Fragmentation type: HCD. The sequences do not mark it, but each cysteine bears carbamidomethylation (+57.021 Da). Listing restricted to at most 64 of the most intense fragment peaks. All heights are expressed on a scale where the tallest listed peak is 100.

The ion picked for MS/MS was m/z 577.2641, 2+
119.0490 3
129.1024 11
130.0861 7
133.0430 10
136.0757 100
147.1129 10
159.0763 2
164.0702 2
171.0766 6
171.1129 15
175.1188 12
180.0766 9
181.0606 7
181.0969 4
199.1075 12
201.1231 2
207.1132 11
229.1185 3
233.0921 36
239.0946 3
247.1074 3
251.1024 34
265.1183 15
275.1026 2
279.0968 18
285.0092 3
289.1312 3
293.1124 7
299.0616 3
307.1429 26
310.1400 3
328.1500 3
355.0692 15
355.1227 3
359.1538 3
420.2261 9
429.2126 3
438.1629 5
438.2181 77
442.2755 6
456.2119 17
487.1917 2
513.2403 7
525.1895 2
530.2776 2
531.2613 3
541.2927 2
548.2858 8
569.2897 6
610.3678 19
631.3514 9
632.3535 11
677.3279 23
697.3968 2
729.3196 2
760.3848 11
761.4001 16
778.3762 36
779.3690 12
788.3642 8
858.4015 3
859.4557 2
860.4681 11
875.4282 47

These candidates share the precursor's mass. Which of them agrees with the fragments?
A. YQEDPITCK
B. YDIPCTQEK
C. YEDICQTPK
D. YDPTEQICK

YDPTEQICK, choice D. Count the b and y ions that match: 2 for A, 4 for B, 2 for C and 9 for D.

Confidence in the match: near certain, 99%
Fragment assignments: 129.1024 -> y1-H2O | 130.0861 -> y1-NH3 | 133.0430 -> imm C(cam) | 136.0757 -> imm Y | 147.1129 -> y1 | 171.1129 -> internal-PT-CO | 181.0969 -> internal-PT-H2O | 199.1075 -> internal-PT | 251.1024 -> a2 | 279.0968 -> b2 | 289.1312 -> y2-H2O | 307.1429 -> y2 | 310.1400 -> internal-PTE-H2O | 328.1500 -> internal-PTE | 359.1538 -> internal-TEQ | 420.2261 -> y3 | 429.2126 -> y7-H2O++ | 438.2181 -> y7++ | 456.2119 -> internal-PTEQ | 530.2776 -> y4-H2O | 531.2613 -> y4-NH3 | 548.2858 -> y4 | 569.2897 -> internal-PTEQI | 677.3279 -> y5 | 729.3196 -> internal-PTEQIC | 778.3762 -> y6 | 858.4015 -> y7-NH3 | 875.4282 -> y7